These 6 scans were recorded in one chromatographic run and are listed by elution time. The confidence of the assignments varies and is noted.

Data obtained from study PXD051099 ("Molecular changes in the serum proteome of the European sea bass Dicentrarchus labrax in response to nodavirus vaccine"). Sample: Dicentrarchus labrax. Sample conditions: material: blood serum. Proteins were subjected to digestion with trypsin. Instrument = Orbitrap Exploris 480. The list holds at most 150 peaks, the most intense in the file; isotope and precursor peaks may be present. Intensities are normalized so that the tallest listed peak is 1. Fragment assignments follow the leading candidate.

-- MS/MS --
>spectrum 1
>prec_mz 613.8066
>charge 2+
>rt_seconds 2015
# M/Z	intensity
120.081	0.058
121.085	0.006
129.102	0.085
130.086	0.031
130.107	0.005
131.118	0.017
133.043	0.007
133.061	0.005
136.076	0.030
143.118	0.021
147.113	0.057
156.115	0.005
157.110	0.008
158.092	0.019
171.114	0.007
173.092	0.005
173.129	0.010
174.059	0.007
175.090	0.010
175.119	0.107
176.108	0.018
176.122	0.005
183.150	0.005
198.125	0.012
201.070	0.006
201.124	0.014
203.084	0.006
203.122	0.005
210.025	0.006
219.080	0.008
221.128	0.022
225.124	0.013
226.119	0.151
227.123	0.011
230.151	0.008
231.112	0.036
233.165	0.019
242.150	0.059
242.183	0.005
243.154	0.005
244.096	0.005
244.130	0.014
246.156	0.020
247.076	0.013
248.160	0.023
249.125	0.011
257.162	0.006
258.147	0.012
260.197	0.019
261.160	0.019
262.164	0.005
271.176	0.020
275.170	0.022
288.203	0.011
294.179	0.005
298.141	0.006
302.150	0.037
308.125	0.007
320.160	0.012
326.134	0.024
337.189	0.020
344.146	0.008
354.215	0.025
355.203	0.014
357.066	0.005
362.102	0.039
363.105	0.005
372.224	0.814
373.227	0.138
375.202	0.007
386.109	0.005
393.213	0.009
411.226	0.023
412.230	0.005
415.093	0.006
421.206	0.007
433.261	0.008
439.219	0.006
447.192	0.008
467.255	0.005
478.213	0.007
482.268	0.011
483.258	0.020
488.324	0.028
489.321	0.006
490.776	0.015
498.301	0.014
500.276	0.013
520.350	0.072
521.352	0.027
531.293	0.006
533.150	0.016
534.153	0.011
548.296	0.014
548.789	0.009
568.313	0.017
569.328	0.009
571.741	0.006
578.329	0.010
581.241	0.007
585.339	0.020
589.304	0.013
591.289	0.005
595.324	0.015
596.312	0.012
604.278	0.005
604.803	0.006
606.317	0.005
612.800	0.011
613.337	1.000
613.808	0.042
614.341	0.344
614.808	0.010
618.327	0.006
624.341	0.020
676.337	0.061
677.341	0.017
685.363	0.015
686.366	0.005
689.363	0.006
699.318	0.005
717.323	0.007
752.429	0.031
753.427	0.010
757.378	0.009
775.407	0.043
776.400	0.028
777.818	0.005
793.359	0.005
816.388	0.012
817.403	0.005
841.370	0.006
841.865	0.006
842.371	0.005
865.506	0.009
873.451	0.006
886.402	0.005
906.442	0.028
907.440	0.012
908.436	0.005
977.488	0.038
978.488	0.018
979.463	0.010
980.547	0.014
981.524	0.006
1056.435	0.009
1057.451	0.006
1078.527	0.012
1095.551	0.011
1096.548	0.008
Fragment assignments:
y1 +K: 147.113
y2 +T: 248.160
y3 +Y: 411.226
y5 +NV: 624.341
y6 +K: 752.429
y7 +I: 865.506
y7^2+: 433.261
y8 +D: 980.547
y8^2+: 490.776
y9 +D: 1095.551
y9^2+: 548.296
b2 +MD: 247.076
b3 +D: 362.102
b5^2+ +IK: 302.150
b6 +N: 717.323
b7 +V: 816.388
b8 +Y: 979.463
y1-H2O: 129.102
y1-NH3: 130.086
y2-H2O: 230.151
y3-H2O: 393.213
y5-H2O: 606.317
y8-NH3^2+: 482.268
y9-NH3: 1078.527
b6-H2O: 699.318
a2: 219.080
precursor-H2O^2+: 604.803
precursor^2+: 613.808
Imm-Y: 136.076
y1-H2O M+1: 130.107
b3 M+1: 363.105
y3 M+1: 412.230
y6 M+1: 753.427
y9 M+1: 1096.548
Call: MDDIKNVYTK
Probability correct: 99%

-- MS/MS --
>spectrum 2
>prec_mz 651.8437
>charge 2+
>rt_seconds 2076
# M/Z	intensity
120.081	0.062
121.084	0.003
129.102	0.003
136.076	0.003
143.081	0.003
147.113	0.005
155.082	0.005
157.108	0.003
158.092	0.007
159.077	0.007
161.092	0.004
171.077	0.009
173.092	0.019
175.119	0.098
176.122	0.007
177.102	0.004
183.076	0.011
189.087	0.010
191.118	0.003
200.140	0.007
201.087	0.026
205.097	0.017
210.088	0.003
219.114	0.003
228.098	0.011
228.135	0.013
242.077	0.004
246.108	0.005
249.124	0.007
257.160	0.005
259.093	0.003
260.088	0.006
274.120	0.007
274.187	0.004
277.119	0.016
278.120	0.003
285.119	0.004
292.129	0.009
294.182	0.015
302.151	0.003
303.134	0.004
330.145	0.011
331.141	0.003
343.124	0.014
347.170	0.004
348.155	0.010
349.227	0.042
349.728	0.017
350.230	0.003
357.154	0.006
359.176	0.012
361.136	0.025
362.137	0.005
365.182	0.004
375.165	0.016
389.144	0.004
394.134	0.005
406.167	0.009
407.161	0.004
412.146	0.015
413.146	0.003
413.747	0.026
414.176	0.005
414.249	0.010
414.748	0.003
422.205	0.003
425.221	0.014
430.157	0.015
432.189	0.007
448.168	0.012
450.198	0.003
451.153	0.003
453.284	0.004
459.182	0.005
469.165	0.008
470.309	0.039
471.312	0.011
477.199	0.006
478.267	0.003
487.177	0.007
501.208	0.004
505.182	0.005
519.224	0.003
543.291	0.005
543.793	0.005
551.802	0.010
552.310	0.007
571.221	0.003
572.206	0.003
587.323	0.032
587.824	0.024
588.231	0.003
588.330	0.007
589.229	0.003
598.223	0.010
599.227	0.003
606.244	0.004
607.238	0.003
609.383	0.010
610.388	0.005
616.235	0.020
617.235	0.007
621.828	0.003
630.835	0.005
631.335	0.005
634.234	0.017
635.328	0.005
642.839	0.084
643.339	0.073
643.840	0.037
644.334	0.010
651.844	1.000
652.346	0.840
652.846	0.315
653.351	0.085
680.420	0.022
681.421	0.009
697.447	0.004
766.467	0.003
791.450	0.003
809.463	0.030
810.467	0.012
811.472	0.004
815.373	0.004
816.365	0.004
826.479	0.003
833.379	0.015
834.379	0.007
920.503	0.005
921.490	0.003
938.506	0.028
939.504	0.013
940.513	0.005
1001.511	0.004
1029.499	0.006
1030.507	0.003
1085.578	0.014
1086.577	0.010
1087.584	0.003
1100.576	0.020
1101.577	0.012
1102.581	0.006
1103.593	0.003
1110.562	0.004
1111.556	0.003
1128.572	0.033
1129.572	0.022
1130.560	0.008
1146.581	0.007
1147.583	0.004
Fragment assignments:
y1 +R: 175.119
y2 +V: 274.187
y4 +PV: 470.309
y6 +AR: 697.447
y6^2+: 349.227
y7^2+ +E: 413.747
y8^2+ +E: 478.267
y9^2+ +F: 551.802
y10^2+ +A: 587.323
b2 +EA: 201.087
b3 +F: 348.155
b4 +E: 477.199
b5 +E: 606.244
b7 +AR: 833.379
b9 +PV: 1029.499
b10 +V: 1128.572
y1-H2O: 157.108
y1-NH3: 158.092
y2-NH3: 257.160
y4-NH3: 453.284
y5-NH3: 609.383
y6-NH3: 680.420
y7-NH3: 809.463
y8-NH3: 938.506
y9-NH3: 1085.578
y9-NH3^2+: 543.291
b2-H2O: 183.076
b3-H2O: 330.145
b5-H2O: 588.231
b7-H2O: 815.373
b10-H2O: 1110.562
a2: 173.092
a9: 1001.511
a10: 1100.576
precursor-H2O^2+: 642.839
precursor^2+: 651.844
internal AF-CO: 191.118
internal AF: 219.114
internal FE-CO: 249.124
internal EE: 259.093
internal FE: 277.119
Imm-F: 120.081
Imm-F M+1: 121.084
y1 M+1: 176.122
internal FE M+1: 278.120
y6^2+ M+1: 349.728
y6^2+ M+2: 350.230
y7^2+ M+1: 414.249
y7^2+ M+2: 414.748
y4 M+1: 471.312
y9-NH3^2+ M+1: 543.793
y10^2+ M+1: 587.824
y10^2+ M+2: 588.330
y5-NH3 M+1: 610.388
precursor-H2O^2+ M+1: 643.339
precursor-H2O^2+ M+2: 643.840
precursor^2+ M+1: 652.346
precursor^2+ M+2: 652.846
precursor^2+ M+3: 653.351
y6-NH3 M+1: 681.421
y7-NH3 M+1: 810.467
y7-NH3 M+2: 811.472
b7 M+1: 834.379
y8-NH3 M+1: 939.504
y8-NH3 M+2: 940.513
b9 M+1: 1030.507
y9-NH3 M+1: 1086.577
y9-NH3 M+2: 1087.584
a10 M+1: 1101.577
a10 M+2: 1102.581
a10 M+3: 1103.593
b10 M+1: 1129.572
Call: EAFEEARPVVR
Probability correct: 99%

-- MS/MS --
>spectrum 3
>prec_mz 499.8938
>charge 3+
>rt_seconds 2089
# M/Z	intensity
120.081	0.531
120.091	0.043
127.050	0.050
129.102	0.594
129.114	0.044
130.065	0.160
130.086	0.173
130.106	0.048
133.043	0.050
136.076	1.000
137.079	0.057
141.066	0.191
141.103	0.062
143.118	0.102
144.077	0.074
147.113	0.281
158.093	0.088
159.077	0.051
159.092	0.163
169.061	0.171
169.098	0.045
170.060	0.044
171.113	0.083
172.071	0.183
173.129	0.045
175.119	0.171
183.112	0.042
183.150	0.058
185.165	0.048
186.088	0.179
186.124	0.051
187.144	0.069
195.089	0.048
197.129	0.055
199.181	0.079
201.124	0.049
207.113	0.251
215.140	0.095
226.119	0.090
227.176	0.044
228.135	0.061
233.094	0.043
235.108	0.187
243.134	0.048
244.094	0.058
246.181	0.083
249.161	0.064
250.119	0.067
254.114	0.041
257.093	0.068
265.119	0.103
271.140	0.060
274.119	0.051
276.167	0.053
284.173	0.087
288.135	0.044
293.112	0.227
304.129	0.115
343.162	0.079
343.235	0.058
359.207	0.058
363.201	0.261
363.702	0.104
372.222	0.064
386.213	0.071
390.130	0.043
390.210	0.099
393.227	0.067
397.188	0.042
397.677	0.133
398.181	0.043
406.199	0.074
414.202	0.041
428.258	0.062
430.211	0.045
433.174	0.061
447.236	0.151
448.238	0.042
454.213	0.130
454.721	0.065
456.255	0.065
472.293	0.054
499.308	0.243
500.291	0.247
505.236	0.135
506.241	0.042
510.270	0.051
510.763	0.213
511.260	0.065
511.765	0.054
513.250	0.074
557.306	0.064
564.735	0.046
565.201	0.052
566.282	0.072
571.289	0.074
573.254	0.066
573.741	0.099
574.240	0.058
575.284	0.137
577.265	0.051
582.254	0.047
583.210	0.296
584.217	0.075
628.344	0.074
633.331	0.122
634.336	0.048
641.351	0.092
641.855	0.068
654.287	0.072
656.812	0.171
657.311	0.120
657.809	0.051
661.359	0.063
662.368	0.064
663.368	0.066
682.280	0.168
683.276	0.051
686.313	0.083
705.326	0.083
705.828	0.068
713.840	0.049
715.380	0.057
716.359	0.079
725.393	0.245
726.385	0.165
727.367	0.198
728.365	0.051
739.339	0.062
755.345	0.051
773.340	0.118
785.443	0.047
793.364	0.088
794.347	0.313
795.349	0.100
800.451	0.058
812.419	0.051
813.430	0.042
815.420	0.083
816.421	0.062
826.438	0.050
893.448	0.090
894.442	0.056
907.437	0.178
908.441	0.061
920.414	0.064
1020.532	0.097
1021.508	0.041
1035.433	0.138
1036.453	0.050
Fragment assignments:
y1 +K: 147.113
y2 +H: 284.173
y4 +AT: 456.255
y5 +D: 571.289
y6 +D: 686.313
y7 +S: 773.340
y8 +F: 920.414
y9 +D: 1035.433
y10^2+ +Q: 582.254
b2 +YA: 235.108
b5 +VQD: 577.265
y1-H2O: 129.102
y1-NH3: 130.086
y7-H2O: 755.345
y10-H2O^2+: 573.254
y10-NH3^2+: 573.741
b7-H2O: 793.364
b7-NH3: 794.347
a2: 207.113
internal VQD: 343.162
internal AVQD: 414.202
Imm-F: 120.081
Imm-Y: 136.076
Imm-Y M+1: 137.079
y10-NH3^2+ M+1: 574.240
b7-NH3 M+1: 795.349
Call: YAVQDFSDDATHK with an M+1 precursor
Probability correct: 99%

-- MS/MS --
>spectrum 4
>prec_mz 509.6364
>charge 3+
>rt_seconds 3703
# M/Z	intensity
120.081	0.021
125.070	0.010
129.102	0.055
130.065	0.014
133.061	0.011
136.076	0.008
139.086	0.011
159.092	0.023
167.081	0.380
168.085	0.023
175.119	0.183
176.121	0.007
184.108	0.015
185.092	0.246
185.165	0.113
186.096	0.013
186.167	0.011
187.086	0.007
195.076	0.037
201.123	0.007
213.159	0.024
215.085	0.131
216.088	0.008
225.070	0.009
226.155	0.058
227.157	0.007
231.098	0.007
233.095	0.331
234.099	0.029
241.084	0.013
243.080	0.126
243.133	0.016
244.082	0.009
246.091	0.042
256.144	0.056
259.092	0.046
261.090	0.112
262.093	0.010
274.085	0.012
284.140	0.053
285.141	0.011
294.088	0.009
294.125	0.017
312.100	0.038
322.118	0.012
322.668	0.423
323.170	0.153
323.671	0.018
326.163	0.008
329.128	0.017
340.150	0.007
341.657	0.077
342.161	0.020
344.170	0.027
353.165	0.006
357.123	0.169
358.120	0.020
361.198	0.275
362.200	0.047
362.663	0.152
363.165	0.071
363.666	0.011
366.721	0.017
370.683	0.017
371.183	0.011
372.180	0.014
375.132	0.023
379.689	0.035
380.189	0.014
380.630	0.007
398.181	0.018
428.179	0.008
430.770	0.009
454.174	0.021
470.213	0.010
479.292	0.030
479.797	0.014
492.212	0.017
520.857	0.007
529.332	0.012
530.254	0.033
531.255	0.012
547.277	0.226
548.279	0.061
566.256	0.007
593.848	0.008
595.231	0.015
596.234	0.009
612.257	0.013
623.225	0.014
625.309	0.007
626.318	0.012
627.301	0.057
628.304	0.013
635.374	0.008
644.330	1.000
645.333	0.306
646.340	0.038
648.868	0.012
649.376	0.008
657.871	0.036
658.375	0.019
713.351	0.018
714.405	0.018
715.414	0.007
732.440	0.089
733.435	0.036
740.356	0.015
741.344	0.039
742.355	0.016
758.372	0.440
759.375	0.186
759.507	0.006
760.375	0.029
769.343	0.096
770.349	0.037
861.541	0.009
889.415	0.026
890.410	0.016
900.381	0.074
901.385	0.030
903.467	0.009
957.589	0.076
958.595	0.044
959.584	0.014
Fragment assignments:
y1 +R: 175.119
y5: 635.374
y6 +P: 732.440
y6^2+: 366.721
y7^2+ +K: 430.770
y8 +P: 957.589
y8^2+: 479.292
y11^2+ +EEV: 657.871
y12^2+ +I: 714.405
b2 +VI: 213.159
y11-H2O^2+: 648.868
a2: 185.165
Imm-F: 120.081
y1 M+1: 176.121
a2 M+1: 186.167
y8^2+ M+1: 479.797
y11^2+ M+1: 658.375
y8 M+1: 958.595
Call: VIEEVPKPFILSR
Probability correct: 30%

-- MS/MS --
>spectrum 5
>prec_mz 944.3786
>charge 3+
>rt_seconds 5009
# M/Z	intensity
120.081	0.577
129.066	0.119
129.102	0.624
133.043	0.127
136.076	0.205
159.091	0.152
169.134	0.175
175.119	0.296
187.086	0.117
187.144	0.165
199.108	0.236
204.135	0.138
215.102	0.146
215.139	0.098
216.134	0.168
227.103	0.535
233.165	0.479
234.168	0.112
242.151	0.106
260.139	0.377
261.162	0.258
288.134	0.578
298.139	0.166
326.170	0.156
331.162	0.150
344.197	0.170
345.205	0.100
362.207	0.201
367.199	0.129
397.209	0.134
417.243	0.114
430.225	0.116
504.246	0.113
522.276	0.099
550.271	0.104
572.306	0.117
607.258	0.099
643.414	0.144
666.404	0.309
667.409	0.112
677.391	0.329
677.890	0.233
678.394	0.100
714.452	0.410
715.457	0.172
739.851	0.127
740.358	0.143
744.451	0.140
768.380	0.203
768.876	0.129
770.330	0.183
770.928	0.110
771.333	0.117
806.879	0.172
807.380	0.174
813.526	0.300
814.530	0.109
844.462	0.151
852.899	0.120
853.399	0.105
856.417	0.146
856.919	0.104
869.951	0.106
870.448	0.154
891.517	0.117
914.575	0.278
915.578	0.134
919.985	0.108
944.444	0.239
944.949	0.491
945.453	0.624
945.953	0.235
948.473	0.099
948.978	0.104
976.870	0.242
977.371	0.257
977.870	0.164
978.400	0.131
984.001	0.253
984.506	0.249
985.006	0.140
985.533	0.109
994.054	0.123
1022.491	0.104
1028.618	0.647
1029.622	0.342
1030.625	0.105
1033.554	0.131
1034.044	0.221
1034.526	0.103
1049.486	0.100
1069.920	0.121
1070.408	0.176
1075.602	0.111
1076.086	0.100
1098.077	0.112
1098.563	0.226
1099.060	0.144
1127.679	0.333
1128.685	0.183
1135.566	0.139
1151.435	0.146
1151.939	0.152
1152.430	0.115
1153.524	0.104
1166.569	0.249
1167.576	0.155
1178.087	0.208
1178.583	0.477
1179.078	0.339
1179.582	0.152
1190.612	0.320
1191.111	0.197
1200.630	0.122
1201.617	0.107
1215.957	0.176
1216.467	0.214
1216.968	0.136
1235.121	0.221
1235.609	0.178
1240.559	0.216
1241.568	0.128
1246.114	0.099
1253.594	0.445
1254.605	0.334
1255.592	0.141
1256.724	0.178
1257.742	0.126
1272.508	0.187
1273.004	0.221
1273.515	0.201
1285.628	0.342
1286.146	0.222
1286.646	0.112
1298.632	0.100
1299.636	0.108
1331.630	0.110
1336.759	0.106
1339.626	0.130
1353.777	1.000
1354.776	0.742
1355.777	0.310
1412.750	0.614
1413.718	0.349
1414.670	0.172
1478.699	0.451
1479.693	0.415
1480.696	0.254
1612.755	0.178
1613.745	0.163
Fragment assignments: none made
Call: unassigned

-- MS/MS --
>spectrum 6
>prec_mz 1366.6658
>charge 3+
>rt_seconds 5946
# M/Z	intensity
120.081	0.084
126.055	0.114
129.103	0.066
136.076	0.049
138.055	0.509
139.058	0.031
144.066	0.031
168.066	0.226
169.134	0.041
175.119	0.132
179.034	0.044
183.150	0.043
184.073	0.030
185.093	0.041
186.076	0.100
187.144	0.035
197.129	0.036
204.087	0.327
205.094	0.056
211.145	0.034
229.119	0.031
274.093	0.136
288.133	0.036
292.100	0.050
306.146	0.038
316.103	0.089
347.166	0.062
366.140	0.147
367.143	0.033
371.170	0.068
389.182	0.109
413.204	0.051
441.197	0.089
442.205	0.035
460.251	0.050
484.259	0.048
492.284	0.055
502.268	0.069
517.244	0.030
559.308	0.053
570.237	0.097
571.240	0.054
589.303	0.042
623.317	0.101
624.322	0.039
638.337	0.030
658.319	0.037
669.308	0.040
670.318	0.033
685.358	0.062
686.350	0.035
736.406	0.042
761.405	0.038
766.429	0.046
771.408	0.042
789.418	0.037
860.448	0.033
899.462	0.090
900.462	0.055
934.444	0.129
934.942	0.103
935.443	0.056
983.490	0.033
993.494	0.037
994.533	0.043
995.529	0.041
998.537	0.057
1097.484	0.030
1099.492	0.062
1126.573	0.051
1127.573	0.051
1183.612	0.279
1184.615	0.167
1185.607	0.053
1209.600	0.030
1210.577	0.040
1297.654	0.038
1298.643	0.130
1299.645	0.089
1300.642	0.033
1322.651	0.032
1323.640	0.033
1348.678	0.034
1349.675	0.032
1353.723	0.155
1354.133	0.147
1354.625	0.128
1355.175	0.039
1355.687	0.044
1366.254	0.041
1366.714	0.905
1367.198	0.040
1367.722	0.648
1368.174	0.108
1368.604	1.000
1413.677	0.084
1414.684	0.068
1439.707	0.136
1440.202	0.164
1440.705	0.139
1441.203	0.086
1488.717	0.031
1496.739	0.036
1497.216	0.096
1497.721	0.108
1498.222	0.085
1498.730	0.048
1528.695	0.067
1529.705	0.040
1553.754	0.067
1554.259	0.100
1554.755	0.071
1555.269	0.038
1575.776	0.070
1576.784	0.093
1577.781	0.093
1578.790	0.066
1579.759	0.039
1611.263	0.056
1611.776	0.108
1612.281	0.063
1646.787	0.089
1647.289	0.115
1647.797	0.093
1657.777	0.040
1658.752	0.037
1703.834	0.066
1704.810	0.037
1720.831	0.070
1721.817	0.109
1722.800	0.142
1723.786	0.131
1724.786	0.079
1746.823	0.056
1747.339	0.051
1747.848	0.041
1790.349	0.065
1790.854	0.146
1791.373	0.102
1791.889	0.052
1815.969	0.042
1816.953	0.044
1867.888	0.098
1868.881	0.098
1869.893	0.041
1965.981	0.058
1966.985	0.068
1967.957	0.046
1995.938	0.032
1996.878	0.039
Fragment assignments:
y1 +R: 175.119
y3 +GD: 347.166
y4 +L: 460.251
y5 +Y: 623.317
y6 +I: 736.406
y7 +Y: 899.462
y8 +V: 998.537
y10 +GA: 1126.573
y11 +G: 1183.612
y12 +N[+0.9840]: 1298.643
y13 +D: 1413.677
y14 +D: 1528.695
y17 +PLE: 1867.888
y17^2+: 934.444
y19 +GA: 1995.938
y28^2+: 1439.707
y29^2+ +N: 1496.739
b2 +FG: 205.094
b3 +T: 306.146
b10: 993.494
b3-H2O: 288.133
b4-H2O: 389.182
b5-H2O: 502.268
b6-H2O: 589.303
b8-H2O: 789.418
b9-H2O: 860.448
Imm-F: 120.081
Imm-Y: 136.076
y5 M+1: 624.322
y7 M+1: 900.462
y17^2+ M+1: 934.942
y17^2+ M+2: 935.443
y10 M+1: 1127.573
y11 M+1: 1184.615
y12 M+1: 1299.645
y12 M+2: 1300.642
y13 M+1: 1414.684
y28^2+ M+1: 1440.202
y28^2+ M+2: 1440.705
y28^2+ M+3: 1441.203
y14 M+1: 1529.705
y17 M+1: 1868.881
y17 M+2: 1869.893
Call: FGTTISSLADLNGDGLRDVAVGAPLEDDN[+0.9840]GGAVYIYLGDR
Probability correct: 90%